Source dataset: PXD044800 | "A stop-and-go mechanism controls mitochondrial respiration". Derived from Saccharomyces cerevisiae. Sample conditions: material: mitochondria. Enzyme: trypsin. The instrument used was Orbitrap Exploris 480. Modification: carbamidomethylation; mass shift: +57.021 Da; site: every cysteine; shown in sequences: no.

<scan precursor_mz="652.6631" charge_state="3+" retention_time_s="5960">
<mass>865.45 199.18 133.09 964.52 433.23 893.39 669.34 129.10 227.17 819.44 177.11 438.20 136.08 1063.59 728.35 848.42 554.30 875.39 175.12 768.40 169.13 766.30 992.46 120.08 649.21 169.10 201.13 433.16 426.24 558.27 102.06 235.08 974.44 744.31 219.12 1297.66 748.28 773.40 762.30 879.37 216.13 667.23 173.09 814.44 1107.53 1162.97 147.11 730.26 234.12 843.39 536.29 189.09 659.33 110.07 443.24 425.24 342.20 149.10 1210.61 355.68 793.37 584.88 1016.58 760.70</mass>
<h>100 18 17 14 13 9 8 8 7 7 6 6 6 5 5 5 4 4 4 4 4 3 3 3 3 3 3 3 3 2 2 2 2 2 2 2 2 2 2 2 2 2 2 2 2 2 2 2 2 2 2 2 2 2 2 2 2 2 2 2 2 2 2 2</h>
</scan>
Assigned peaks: 175.12 y1 +R, 554.30 y4 +T(fo)HI, 669.34 y5 +D, 768.40 y6 +V, 865.45 y7 +P, 433.23 y7^2, 964.52 y8 +V, 1063.59 y9 +V, 1210.61 y10 +M(ox), 1297.66 y11 +S, 227.17 b2 +LL, 342.20 b3 +D, 443.24 b4 +T, 558.27 b5 +D, 659.33 b6 +T, 893.39 b8 +SM(ox), 992.46 b9 +V, 536.29 y4-18, 848.42 y7-17, 425.24 b4-18, 728.35 b7-18, 875.39 b8-18, 974.44 b9-18, 199.18 a2, 189.09 internal TS, 235.08 internal SM(ox), 433.16 internal DTDT, 110.07 Imm-H
Suggested sequence: LLDTDTSM(ox)VVPVDT(fo)HIR
How sure: probable
Runners-up: none close
Monoisotopic mass: 1954.9670 Da; Mass error: +0.2 ppm; Intensity explained: 66%; Bond coverage: 13 of 16; Order not shown by the fragments: T14-I16